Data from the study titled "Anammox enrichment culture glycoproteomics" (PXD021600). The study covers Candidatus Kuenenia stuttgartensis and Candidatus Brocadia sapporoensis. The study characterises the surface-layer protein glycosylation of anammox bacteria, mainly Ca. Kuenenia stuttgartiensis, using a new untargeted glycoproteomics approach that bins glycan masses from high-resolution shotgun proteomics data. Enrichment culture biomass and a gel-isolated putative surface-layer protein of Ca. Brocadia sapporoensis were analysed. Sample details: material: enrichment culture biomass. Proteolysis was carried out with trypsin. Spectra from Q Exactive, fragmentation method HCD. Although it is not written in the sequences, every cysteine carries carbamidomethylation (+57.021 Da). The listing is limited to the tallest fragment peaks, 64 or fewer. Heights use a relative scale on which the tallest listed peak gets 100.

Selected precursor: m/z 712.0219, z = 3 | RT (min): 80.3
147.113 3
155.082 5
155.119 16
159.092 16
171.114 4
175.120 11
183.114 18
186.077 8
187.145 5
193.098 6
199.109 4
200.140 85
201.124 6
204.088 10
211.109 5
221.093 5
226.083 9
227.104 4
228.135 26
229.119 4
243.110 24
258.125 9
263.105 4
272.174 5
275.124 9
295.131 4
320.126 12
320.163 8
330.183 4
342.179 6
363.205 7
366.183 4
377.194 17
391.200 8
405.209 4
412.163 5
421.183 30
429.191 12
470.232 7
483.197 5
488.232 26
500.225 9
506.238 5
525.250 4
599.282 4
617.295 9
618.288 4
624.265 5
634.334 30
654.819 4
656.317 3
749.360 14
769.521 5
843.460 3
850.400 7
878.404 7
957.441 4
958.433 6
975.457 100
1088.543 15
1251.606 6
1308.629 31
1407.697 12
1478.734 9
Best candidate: NINQWAVGYIPEDKEW[+15.9949]R [90%]
Modified residues: oxidation on W16
Theoretical neutral mass: 2133.0280 Da
Precursor mass error: +7.5 ppm
Explained intensity: 71%
Bonds covered: 14 of 16
Protein match: Nitrite oxidoreductase subunit B (narH, Q1PZD5)
Organism: Kuenenia stuttgartiensis
Order not shown by the fragments: N1-I2, Q4-W5
Fragment annotation:
175.12,y1
377.19,y2
506.24,y3
634.33,y4
749.36,y5
878.40,y6
975.46,y7
488.23,y7^2+
1088.54,y8
1251.61,y9
1308.63,y10
654.82,y10^2+
1407.70,y11
1478.73,y12
228.14,b2
342.18,b3
656.32,b5
366.18,y5-H2O^2+
957.44,y7-H2O
958.43,y7-NH3
211.11,b2-NH3
200.14,a2
171.11,internal AV
193.10,internal GY-CO
199.11,internal PE-CO
221.09,internal GY
227.10,internal PE
243.11,internal NQ
258.13,internal WA
320.16,internal VGY
391.20,internal AVGY
429.19,internal NQW
500.23,internal NQWA
159.09,imm. W